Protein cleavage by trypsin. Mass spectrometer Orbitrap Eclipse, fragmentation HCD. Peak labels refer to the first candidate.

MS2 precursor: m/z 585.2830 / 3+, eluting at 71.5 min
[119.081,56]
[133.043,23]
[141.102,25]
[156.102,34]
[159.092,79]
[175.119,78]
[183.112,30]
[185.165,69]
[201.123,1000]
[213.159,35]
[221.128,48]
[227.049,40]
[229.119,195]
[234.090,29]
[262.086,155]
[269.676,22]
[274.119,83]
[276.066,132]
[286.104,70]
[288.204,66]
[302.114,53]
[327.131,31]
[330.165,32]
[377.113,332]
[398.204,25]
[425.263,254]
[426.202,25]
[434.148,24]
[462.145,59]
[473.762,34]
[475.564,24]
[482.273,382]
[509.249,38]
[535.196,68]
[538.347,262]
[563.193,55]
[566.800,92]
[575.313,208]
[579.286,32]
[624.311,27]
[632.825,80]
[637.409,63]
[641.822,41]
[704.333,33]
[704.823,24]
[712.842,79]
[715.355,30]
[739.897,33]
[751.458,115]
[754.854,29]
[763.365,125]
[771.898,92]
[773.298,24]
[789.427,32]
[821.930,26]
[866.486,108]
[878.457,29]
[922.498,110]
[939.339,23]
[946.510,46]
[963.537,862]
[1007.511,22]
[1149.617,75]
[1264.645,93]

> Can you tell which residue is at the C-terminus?
R, arginine.

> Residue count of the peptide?
Its length is 14 residues.

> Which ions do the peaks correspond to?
[(175.119, "y1 +R"), (288.204, "y2 +I"), (425.263, "y3 +H"), (538.347, "y4 +I"), (269.676, "y4 2+"), (637.409, "y5 +V"), (751.458, "y6 +N"), (866.486, "y7 +D"), (963.537, "y8 +P"), (482.273, "y8 2+"), (1149.617, "y9 +W"), (575.313, "y9 2+"), (1264.645, "y10 +D"), (632.825, "y10 2+"), (712.842, "y11 2+ +C(+57.02)"), (475.564, "y11 3+"), (763.365, "y12 2+ +T"), (509.249, "y12 3+"), (229.119, "b2 +DI"), (330.165, "b3 +T"), (946.510, "y8-NH3"), (473.762, "y8-NH3 2+"), (566.800, "y9-NH3 2+"), (624.311, "y10-NH3 2+"), (704.333, "y11-NH3 2+"), (754.854, "y12-NH3 2+"), (773.298, "b6-H2O"), (201.123, "a2"), (185.165, "internal VI-CO"), (213.159, "internal VI"), (234.090, "internal TC(+57.02)-CO"), (262.086, "internal TC(+57.02)"), (274.119, "internal DW-CO"), (276.066, "internal C(+57.02)D"), (302.114, "internal DW"), (327.131, "internal PDN"), (377.113, "internal TC(+57.02)D"), (462.145, "internal C(+57.02)DW"), (563.193, "internal TC(+57.02)DW"), (133.043, "C(cam) immonium"), (159.092, "W immonium")]

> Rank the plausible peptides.
DITC(+57.02)DWPDNVIHIR
Estimated probability: 99%